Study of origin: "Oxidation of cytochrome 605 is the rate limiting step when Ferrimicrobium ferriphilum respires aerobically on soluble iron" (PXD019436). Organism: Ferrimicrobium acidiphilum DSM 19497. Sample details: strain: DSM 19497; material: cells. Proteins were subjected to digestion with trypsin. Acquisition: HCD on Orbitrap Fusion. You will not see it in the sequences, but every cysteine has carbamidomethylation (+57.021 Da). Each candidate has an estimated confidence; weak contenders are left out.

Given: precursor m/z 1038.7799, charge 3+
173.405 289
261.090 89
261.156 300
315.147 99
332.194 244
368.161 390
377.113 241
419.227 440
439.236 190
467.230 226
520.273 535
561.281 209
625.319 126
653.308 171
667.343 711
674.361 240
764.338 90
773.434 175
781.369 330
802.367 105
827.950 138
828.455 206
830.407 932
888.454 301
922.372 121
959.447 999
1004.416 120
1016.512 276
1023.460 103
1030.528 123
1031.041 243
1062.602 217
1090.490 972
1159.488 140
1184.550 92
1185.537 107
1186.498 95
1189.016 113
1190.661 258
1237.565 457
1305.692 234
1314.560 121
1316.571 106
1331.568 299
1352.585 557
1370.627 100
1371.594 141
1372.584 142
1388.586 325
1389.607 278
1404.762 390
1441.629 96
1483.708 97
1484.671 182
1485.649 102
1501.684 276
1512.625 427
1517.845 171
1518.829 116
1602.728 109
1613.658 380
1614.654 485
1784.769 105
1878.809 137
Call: YGFVWQGNSYEGLTCDFMEYFTSAGGK
Assignment confidence: 99%
Could also be: none
Monoisotopic mass: 3113.3212 Da
Mass error: -1.1 ppm
Matched intensity: 65%
Protein match: Putative ABC transporter-binding protein (FEAC_27220, A0A0D8FQH5)
Position in protein: 204-230
Species: Ferrimicrobium acidiphilum
Precursor neutral mass: 3113.318 Da
Order not shown by the fragments: Y1-F3, G7-E11, G25-K27
Ions assigned:
| m/z | ion |
|---|---|
| 261.090 | int ME |
| 261.156 | y3 |
| 315.147 | int WQ |
| 332.194 | y4 |
| 368.161 | b3 |
| 377.113 | int TCD |
| 419.227 | y5 |
| 439.236 | a4 |
| 467.230 | b4 |
| 520.273 | y6 |
| 561.281 | int FVWQ |
| 625.319 | a5 |
| 653.308 | b5 |
| 667.343 | y7 |
| 764.338 | b6-NH3 |
| 781.369 | b6 |
| 830.407 | y8 |
| 959.447 | y9 |
| 1090.490 | y10 |
| 1237.565 | y11 |
| 1314.560 | b11-NH3 |
| 1331.568 | b11 |
| 1352.585 | y12 |
| 1388.586 | b12 |
| 1501.684 | b13 |
| 1512.625 | y13 |
| 1602.728 | b14 |
| 1613.658 | y14 |
| 1614.654 | y14 isotope |